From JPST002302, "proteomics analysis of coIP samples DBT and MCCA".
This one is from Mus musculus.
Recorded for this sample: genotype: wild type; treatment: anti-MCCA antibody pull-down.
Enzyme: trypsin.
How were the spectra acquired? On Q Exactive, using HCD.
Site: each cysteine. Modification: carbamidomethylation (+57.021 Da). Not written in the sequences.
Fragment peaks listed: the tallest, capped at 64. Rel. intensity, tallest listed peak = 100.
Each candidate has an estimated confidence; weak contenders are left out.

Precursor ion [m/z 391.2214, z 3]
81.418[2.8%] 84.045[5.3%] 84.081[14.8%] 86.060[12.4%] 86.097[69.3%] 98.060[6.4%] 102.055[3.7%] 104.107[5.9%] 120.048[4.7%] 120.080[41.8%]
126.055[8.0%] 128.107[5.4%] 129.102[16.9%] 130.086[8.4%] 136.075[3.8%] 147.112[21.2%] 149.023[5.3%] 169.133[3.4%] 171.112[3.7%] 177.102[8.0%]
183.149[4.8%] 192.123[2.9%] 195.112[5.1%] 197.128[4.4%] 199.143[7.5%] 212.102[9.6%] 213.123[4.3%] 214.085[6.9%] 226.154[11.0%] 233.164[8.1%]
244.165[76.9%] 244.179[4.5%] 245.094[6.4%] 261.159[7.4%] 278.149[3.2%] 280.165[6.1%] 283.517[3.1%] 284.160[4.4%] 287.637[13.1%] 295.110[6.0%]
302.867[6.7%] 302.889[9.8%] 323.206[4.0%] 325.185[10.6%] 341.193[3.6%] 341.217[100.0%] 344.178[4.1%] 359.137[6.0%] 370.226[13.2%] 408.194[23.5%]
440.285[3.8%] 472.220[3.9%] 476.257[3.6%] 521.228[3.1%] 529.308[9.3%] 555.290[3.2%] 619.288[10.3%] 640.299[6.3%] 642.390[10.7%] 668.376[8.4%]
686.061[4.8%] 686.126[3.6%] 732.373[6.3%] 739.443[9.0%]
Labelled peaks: 341.217 [y3], 244.165 [y2], 86.097 [L/I immonium], 120.080 [F immonium], 408.194 [b3], 147.112 [y1], 129.102 [y1-H2O], 84.081 [K-NH3 immonium], 226.154 [y2-H2O], 325.185 [int(PNL)], 619.288 [b5], 212.102 [int(PN)], 130.086 [y1-NH3], 668.376 [b6-CH4SO], 233.164 [a2], 261.159 [b2], 245.094 [int(M(ox)P)], 732.373 [b6], 295.110 [int(FM(ox))], 359.137 [int(M(ox)PN)], 195.112 [int(PP)], 197.128 [int(VP)], 323.206 [y3-H2O], 472.220 [int(M(ox)PNL)], 440.285 [y4], 171.112 [y3++], 169.133 [int(VP-CO)], 555.290 [b5-CH4SO]
Proposed sequence: LFM(ox)PNLVPPK (firm)
Formula: C56H90N12O13S
Precursor error: -4.0 ppm
Intensity explained: 69%
Cleavages seen: 7 of 9
From protein: Troponin T, cardiac muscle (Tnnt2, P50752)
Residues: 82-91
Observed mass: 1170.642 Da
Residues whose order the peaks leave open: L1-F2, P4-N5